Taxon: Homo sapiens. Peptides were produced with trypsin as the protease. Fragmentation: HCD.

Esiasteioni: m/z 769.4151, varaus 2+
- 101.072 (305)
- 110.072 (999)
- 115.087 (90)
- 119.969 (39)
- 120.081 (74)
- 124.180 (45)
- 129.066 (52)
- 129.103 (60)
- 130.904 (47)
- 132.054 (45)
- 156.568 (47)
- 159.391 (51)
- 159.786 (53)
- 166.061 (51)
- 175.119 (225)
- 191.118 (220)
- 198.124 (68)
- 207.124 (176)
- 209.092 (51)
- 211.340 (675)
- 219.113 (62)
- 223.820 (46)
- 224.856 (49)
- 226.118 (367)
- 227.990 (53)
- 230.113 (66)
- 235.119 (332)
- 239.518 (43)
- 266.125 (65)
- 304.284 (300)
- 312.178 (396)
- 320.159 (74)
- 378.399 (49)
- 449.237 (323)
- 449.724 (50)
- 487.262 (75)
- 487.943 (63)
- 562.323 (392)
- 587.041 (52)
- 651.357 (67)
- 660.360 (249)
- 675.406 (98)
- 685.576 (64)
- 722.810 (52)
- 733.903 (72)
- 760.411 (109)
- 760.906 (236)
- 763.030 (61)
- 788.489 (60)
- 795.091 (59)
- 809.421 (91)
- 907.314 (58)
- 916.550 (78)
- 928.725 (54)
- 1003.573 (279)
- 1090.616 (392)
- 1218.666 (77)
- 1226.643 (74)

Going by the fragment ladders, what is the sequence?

Neutral precursor mass: 1536.816 Da, from m/z 769.4151 at charge 2+.

y series, C-terminal residue first, counted from water plus a proton (19.018):
y1 175.119: +156.101 = R
y2 312.178: +137.059 = H
y3 449.237: +137.059 = H
y4 562.323: +113.086 = L/I
y5 675.406: +113.083 = L/I
y6 788.489: +113.083 = L/I
y7 916.550: +128.061 = Q
y8 1003.573: +87.023 = S
y9 1090.616: +87.043 = S
y10 1218.666: +128.050 = Q
MH+ - last y ion: 319.16 = tentatively R + Y, order unknown

b ions, from the N-terminus, starting at a proton (1.007):
b2 219.113: +218.106 = tentatively A + F, order unknown
b3 320.159: +101.046 = T
b? 1226.643: +906.484 = a gap that this step does not resolve
Last b ion to whole peptide (MH+, less water): 293.17 = tentatively H + R, order unknown

Putting the steps together: [218.106]TQSSQLLLHHR. This is not a full sequence. I and L are not distinguished.

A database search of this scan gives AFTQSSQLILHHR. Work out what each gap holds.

- AF: calculated 218.106, observed 218.106
Total: 1536.816 Da calculated, 1536.816 Da from the precursor.

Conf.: 99%
Identified fragments: 101.072: Q immonium | 110.072: H immonium | 120.081: F immonium | 175.119: y1 | 191.118: a2 | 219.113: b2 | 230.113: int(TQ) | 312.178: y2 | 320.159: b3 | 449.237: y3 | 562.323: y4 | 651.357: y11-H2O++ | 660.360: y11++ | 675.406: y5 | 733.903: y12++ | 760.411: parent-H2O++ | 760.906: parent-NH3++ | 788.489: y6 | 916.550: y7 | 1003.573: y8 | 1090.616: y9 | 1218.666: y10 | 1226.643: b11